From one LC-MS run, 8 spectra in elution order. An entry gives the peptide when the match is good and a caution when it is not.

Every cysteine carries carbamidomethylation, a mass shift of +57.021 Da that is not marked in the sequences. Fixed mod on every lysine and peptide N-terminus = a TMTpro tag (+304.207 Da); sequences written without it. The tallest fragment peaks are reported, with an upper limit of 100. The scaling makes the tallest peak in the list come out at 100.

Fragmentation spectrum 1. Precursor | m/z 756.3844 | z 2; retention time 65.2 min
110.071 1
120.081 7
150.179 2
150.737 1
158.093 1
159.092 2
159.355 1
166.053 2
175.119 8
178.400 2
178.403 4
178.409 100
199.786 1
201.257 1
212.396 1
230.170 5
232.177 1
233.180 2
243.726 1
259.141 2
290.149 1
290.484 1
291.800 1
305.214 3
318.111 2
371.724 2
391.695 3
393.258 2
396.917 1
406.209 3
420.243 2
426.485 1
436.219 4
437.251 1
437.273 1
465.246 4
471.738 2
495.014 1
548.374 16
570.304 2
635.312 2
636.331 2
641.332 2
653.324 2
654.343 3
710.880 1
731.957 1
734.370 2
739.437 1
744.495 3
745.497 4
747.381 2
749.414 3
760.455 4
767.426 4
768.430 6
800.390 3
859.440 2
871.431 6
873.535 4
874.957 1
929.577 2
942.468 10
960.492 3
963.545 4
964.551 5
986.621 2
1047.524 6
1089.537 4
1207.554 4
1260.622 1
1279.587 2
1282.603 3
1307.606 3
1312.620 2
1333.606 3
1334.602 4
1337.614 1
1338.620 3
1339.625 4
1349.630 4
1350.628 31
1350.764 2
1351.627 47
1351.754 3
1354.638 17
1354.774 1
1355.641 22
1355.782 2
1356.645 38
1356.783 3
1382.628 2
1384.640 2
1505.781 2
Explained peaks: imm F 120.08; y1-NH3 158.09; y1 175.12; y2-NH3 259.14; tag ion 305.21; y3-NH3 406.21; a1 437.25; b1 465.25; y4 570.30; b3-H2O 635.31; y5 641.33; b3 653.32; p-H2O²⁺ 747.38; b4 800.39; y7 859.44; b5 871.43; b6 942.47; y8 960.49; y9 1047.52; b7 1089.54
Candidates, best first:
- CSTFAAFFTR (prob. 90%)
Specificity: one end was not made by the enzyme

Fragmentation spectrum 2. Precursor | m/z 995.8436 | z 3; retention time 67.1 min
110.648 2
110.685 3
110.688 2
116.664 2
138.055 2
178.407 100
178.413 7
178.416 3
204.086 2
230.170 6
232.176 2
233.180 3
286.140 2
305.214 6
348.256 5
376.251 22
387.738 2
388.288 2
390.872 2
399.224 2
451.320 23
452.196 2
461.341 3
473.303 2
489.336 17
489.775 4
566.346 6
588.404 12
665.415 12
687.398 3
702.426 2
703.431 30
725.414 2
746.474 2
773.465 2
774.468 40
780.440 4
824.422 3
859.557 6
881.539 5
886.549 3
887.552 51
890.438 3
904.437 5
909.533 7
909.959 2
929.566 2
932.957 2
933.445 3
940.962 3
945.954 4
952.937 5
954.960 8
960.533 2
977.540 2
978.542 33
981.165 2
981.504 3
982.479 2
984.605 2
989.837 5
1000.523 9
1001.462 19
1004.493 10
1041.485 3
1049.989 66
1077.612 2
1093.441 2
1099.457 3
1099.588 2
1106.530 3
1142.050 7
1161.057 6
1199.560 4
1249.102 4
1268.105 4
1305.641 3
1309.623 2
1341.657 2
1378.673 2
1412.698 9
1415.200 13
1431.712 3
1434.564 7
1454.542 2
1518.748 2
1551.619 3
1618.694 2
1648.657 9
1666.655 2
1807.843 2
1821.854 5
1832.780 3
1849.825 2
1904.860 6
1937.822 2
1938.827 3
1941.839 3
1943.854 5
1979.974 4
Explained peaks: no assignments
Candidates, best first: no peptide assigned

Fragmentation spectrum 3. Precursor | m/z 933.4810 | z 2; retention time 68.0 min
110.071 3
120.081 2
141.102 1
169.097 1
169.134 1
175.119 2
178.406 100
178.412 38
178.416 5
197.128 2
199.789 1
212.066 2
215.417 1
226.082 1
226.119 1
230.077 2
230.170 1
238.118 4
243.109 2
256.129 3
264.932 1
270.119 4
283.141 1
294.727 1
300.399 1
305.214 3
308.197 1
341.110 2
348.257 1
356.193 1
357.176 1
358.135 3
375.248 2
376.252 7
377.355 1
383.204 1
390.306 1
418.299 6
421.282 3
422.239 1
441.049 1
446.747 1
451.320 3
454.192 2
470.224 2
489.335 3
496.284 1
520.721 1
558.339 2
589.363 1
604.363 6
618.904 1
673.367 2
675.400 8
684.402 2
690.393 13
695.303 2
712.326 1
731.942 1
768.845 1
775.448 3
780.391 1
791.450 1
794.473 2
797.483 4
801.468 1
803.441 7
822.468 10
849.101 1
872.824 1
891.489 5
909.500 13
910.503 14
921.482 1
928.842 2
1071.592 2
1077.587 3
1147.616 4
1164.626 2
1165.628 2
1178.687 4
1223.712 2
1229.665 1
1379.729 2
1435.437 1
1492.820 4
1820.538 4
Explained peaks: imm F 120.08; tag ion 305.21; y3-H2O 356.19; y3-NH3 357.18; a1 390.31; b1 418.30; b2 489.34; b3 604.36; b4 675.40; a5 794.47; b5 822.47; b6-H2O 891.49; b6 909.50; b6+i 910.50; b8 1077.59; b9 1164.63; b9+i 1165.63
Candidates, best first:
- IADAFSPASVDNQLN (prob. 99%)
Specificity: one end was not made by the enzyme

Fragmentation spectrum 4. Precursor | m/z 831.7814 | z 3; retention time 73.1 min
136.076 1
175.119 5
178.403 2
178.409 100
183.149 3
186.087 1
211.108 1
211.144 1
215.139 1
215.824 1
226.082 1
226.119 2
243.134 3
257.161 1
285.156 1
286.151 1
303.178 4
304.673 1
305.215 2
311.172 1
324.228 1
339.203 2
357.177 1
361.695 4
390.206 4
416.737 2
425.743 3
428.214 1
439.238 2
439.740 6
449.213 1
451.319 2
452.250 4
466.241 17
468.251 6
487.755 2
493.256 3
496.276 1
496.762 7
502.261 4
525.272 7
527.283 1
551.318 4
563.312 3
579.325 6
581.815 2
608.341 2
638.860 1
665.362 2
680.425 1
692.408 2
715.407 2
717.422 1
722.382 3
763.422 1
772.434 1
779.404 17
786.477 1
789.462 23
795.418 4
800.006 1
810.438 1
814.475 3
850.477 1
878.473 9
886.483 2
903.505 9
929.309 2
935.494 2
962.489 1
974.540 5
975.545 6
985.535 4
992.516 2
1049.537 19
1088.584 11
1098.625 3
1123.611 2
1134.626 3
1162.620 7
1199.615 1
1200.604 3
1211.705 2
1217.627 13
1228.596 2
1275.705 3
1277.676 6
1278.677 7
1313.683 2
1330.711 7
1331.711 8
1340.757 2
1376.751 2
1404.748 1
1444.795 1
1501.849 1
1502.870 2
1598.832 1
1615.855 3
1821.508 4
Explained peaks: imm Y 136.08; y1 175.12; int(PL-CO) 183.15; int(NA) 186.09; int(PL) 211.14; int(LE-CO) 215.14; int(LE) 243.13; int(GGGL) 285.16; y2-NH3 286.15; y2 303.18; tag ion 305.22; int(PLI) 324.23; int(LEN) 357.18; int(LENA) 428.21; y3-NH3 449.21; b1 452.25; y3 466.24; b2 551.32; y4 579.33; b3 608.34; b4 665.36; y5 692.41; b6-CH4SO 715.41; b5 722.38; y6-NH3 772.43; b6 779.40; y6 789.46; b7-CH4SO 814.48; a7 850.48; b7 878.47; y7-NH3 886.48; y7 903.51; b8 935.49; y8 974.54; y8+i 975.55; b10-CH4SO 985.54; b9 992.52; b10 1049.54; y9 1088.58; b11-CH4SO 1098.63; a11 1134.63; b11 1162.62; y10-H2O 1199.62; y10-NH3 1200.60; b12-CH4SO 1211.71; y10 1217.63; b12 1275.71; y11-NH3 1313.68; y11 1330.71; y11+i 1331.71; b13-CH4SO 1340.76; a13 1376.75; b13 1404.75
Candidates, best first:
- M[Oxidation]VGGGGVGGGLLENANPLIYQR isolated at M+1 (prob. 99%)

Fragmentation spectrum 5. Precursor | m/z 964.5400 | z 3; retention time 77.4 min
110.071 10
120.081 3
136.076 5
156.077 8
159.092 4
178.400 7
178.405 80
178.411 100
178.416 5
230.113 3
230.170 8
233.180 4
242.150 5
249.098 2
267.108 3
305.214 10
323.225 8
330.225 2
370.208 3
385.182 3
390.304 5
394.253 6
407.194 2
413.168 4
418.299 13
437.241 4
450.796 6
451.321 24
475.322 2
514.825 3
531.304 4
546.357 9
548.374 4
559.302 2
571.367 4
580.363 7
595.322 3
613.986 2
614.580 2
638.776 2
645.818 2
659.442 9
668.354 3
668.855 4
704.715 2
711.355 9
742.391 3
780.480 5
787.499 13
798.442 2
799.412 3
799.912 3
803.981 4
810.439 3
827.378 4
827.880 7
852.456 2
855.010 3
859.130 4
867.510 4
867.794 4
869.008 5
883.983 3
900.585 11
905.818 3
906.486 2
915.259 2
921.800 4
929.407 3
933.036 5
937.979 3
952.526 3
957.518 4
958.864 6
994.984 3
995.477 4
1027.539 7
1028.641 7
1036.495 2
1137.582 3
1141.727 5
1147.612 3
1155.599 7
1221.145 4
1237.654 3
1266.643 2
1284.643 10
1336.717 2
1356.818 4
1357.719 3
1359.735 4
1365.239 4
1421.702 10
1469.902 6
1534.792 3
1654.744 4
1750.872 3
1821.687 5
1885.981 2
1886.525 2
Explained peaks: imm H 110.07; int(GAL) 242.15; tag ion 305.21; int(QLQ) 370.21; a1 390.30; b1 418.30; y1 451.32; b2 475.32; b3 546.36; y2 580.36; b4 659.44; y9²⁺ 711.36; y4 780.48; b5 787.50; b12²⁺ 803.98; y5 867.51; b6 900.59; y6 1027.54; b7 1028.64; y7-H2O 1137.58; b8 1141.73; b18-NH3²⁺ 1147.61; y7 1155.60; y8-H2O 1266.64; y8 1284.64; b10 1356.82; y9 1421.70; b11 1469.90; y10 1534.79
Candidates, best first:
- IGALQLQLSQLHEQCSSLEK isolated at M+1 (prob. 99%)

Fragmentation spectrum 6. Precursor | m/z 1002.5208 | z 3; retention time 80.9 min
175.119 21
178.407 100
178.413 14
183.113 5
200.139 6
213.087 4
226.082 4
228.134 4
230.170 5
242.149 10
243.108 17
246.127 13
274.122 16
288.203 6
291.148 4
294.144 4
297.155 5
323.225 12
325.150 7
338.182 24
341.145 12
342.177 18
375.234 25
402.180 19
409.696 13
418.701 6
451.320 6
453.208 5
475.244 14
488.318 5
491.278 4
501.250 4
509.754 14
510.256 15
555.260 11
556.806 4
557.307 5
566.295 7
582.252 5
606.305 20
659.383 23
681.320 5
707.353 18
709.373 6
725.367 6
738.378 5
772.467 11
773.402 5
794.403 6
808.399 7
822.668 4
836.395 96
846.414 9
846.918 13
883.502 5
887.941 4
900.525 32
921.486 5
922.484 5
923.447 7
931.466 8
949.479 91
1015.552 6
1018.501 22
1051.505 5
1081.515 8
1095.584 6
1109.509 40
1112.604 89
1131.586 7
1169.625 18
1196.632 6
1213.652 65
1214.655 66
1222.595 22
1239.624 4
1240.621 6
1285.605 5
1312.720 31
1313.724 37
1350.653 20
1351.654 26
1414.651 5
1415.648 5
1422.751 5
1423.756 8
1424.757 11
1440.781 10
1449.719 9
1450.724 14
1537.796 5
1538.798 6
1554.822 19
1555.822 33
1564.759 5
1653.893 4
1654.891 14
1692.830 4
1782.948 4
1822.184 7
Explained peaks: y1 175.12; int(QV-CO) 200.14; int(PD) 213.09; int(QV) 228.13; int(LQ) 242.15; int(NQ) 243.11; int(IC-CO) 246.13; int(IC) 274.12; y2 288.20; int(PDQ) 341.15; int(QVN) 342.18; y3 375.23; int(CLQ) 402.18; y4 488.32; b2 491.28; int(CLQV) 501.25; y10²⁺ 556.81; y10²⁺+i 557.31; b3 606.31; y6 659.38; b4 707.35; y7 772.47; a5 808.40; b5 836.40; y8-NH3 883.50; y8 900.53; a6 921.49; a6+i 922.48; b6-H2O 931.47; b6 949.48; y9 1015.55; a7 1081.52; y10-NH3 1095.58; b7 1109.51; y10 1112.60; y11-NH3 1196.63; y11 1213.65; y11+i 1214.66; b8 1222.60; y12 1312.72; y12+i 1313.72; b9 1350.65; b9+i 1351.65; y13-NH3 1423.76; y13-NH3+i 1424.76; y13 1440.78; b10 1449.72; b10+i 1450.72; y14-NH3 1537.80; y14-NH3+i 1538.80; y14 1554.82; y14+i 1555.82; y15 1653.89; y15+i 1654.89
Candidates, best first:
- GEDTEICLQVNQVTPDQLGNISLR isolated at M+2 (prob. 99%)

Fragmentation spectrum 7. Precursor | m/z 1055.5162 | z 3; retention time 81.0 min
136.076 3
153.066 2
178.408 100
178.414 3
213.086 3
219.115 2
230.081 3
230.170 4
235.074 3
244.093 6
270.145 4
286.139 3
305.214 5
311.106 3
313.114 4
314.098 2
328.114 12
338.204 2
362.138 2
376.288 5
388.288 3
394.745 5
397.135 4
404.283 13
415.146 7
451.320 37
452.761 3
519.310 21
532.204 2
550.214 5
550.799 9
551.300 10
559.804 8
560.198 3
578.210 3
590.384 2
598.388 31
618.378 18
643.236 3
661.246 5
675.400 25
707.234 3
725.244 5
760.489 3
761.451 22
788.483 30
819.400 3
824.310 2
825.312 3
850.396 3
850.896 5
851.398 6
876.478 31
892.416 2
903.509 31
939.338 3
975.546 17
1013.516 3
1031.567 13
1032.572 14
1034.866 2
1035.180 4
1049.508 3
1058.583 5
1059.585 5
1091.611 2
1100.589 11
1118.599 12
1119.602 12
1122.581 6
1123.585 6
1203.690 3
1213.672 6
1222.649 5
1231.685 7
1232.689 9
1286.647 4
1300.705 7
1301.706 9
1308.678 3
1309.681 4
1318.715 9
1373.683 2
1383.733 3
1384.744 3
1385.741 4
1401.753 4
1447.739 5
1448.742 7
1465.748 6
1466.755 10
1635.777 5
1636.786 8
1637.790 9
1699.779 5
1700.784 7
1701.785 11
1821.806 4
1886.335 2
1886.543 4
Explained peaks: imm Y 136.08; int(DIG) 286.14; tag ion 305.21; int(PDD) 328.11; int(M[Oxidation]VD) 362.14; a1 376.29; b1 404.28; int(PDDS) 415.15; y1 451.32; b2 519.31; int(PDDSY) 578.21; y2 598.39; int(PDDSYM[Oxidation]) 725.24; y3 761.45; y11²⁺ 850.40; y11²⁺+i 850.90; y11²⁺+2i 851.40; y4 876.48; y5 975.55; p-NH3³⁺ 1049.51; y6-CH4SO 1058.58; y6-CH4SO+i 1059.59; y6 1122.58; y6+i 1123.59; y8-CH4SO 1308.68; y8-CH4SO+i 1309.68; b11-NH3 1447.74; b11-NH3+i 1448.74; y11-CH4SO 1635.78; y11-CH4SO+i 1636.79; y11-CH4SO+2i 1637.79; y11 1699.78; y11+i 1700.78; y11+2i 1701.79
Candidates, best first:
- VDIGLDQ[Deamidated]SLSMPDDSYM[Oxidation]VDYFK isolated at M+1 (prob. 85%)

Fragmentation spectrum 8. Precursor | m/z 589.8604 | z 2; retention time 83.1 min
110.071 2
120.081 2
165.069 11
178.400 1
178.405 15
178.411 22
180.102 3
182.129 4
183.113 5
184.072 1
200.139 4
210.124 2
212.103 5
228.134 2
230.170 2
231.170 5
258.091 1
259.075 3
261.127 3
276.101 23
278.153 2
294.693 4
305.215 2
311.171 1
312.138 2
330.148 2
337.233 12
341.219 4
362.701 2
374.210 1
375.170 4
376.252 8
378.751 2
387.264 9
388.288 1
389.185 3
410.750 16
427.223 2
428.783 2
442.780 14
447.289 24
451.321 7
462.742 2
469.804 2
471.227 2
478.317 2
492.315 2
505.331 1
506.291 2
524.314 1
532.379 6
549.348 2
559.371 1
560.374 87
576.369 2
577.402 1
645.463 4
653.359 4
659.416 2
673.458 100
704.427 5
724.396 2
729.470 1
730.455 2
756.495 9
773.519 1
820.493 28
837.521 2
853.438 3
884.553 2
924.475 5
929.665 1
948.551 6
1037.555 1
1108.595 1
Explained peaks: int(QV-CO) 200.14; int(QV) 228.13; y2 231.17; int(IM[Oxidation]) 261.13; int(M[Oxidation]Q) 276.10; tag ion 305.22; y3-H2O 341.22; int(LIM[Oxidation]) 374.21; int(M[Oxidation]QV) 375.17; b1 376.25; int(IM[Oxidation]Q) 389.19; b2 447.29; a3 532.38; b3 560.37; a4 645.46; b4 673.46; b5-CH4SO 756.50; b5 820.49; b6-CH4SO 884.55; b6 948.55
Candidates, best first:
- AALIM[Oxidation]QVL (prob. 99%)
Specificity: one end was not made by the enzyme

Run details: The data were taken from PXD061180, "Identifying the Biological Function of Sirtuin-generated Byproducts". Sample organism: Homo sapiens. Recorded for this sample: strain: HCT116; material: cell lysate; extract: soluble fraction after 48-58 °C heat gradient; multiplexed treatments: water control, O-acetyl-ADP-ribose, ADP-ribose, nicotinamide, NAD, AMP (1 mM each). For digestion, trypsin was used. Precursors were fragmented using HCD; instrument: Orbitrap Fusion Lumos.